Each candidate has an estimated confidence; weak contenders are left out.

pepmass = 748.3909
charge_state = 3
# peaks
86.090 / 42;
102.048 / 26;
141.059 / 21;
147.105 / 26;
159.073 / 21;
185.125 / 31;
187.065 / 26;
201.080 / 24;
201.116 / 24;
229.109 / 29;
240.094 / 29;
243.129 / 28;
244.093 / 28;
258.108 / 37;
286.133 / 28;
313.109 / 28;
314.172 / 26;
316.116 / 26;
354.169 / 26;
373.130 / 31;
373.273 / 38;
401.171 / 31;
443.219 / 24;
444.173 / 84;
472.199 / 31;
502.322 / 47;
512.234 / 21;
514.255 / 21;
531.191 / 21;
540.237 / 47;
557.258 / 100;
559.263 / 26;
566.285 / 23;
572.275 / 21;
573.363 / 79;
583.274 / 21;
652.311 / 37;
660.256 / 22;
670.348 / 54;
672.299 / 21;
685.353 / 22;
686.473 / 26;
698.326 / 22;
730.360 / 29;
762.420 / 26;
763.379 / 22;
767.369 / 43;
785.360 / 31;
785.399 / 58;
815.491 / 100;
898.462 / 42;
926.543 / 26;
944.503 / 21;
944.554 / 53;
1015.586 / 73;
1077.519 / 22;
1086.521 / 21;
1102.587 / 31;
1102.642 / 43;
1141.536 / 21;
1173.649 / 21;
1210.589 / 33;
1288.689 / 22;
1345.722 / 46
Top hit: ADEQILDIGDASAQ(deam)ELAEILK
Posterior probability: 0.95
Elemental formula: C96H159N23O38 | Cleavages seen: 12 of 20 | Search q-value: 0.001 | From protein: Phosphoglycerate kinase (pgk, Q8XD03) | Residues: 279-299 | Protein's organism: Escherichia coli
Interpreted peaks: 502.322: y4, 573.363: y5, 815.491: y7, 1015.586: y9, 1102.587: y10, 1173.649: y11, 316.116: b3, 444.173: b4, 557.258: b5, 670.348: b6, 785.360: b7, 898.462: b8, 1141.536: b11, 540.237: b5-NH3, 767.369: b7-H2O, 159.073: a2, 244.093: internal GDA, 314.172: internal ELA, 401.171: internal DIGD

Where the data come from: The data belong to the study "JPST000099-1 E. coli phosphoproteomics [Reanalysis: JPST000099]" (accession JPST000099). This sample is of Escherichia coli origin. Conditions of this sample: extract: phosphopeptide enrichment. Proteins were digested with trypsin. Data acquired on TripleTOF 5600.